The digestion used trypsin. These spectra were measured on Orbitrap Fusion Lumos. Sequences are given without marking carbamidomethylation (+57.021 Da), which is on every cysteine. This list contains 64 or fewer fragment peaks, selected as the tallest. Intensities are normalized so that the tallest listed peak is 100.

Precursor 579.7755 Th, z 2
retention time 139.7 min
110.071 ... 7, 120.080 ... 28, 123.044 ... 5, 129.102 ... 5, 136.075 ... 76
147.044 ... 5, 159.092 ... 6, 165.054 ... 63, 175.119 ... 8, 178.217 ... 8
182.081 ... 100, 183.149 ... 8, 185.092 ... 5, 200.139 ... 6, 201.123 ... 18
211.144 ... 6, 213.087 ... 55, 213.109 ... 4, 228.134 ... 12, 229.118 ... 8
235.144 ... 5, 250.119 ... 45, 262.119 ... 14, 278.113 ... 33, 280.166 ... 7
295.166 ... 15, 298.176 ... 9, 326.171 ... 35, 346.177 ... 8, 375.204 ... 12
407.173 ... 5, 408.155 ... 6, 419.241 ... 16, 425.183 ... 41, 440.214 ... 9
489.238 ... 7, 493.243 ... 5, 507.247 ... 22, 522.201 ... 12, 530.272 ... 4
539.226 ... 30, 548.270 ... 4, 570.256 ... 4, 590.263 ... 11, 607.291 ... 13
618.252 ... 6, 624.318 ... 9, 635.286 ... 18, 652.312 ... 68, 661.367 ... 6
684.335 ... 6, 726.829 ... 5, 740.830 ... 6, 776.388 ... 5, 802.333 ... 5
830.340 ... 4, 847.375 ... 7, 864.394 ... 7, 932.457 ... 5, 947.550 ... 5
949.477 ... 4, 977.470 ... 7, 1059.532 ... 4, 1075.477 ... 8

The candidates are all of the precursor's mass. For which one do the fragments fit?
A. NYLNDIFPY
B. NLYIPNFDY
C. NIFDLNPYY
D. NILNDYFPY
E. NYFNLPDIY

NYFNLPDIY, candidate E. Matched b and y ions: 3 for A, 3 for B, 4 for C, 3 for D and 9 for E.

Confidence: 99%
Labelled peaks:
182.081  y1
136.075  imm(Y)
652.312  b5
213.087  int PD
250.119  a2
425.183  b3
326.171  int LPD
278.113  b2
539.226  b4
120.080  imm(F)
507.247  y4
201.123  int DI-CO
635.286  b5-NH3
295.166  y2
262.119  int FN
228.134  int NL
375.204  int FNL
522.201  b4-NH3
624.318  a5
440.214  int NLPD
183.149  int LP-CO
229.118  int DI
864.394  b7
847.375  b7-NH3
489.238  y4-H2O
977.470  b8
211.144  int LP
200.139  int NL-CO
408.155  b3-NH3
185.092  int PD-CO
407.173  b3-H2O
949.477  a8